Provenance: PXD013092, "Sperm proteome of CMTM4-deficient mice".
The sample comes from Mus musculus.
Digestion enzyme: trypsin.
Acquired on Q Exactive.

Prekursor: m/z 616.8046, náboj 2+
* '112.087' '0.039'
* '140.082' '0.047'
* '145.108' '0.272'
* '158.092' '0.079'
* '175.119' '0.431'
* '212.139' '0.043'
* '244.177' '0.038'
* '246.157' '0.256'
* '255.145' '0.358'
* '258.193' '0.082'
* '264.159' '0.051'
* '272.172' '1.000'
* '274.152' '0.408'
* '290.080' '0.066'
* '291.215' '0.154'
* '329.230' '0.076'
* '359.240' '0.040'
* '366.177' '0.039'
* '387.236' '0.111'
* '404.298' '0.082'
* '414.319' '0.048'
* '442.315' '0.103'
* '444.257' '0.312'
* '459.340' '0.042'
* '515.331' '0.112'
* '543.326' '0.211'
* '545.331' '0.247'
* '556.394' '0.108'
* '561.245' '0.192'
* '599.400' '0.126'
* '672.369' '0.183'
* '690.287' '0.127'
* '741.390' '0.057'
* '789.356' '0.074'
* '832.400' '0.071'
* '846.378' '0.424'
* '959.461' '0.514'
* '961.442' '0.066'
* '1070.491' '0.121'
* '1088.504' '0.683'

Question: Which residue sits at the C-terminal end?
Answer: Residue: arginine (R).

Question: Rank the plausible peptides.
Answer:
* (+144.10)-ELGVEC(+57.02)EPR (near certain)

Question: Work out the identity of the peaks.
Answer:
175.119  y1
272.172  y2
561.245  y4
690.287  y5
789.356  y6
846.378  y7
959.461  y8
274.152  b1
387.236  b2
444.257  b3
543.326  b4
672.369  b5
832.400  b6
961.442  b7
158.092  y1-17
255.145  y2-17
246.157  a1
359.240  a2
515.331  a4
290.080  int. EC(+57.02)
112.087  immonium R-17
145.108  cleaved tag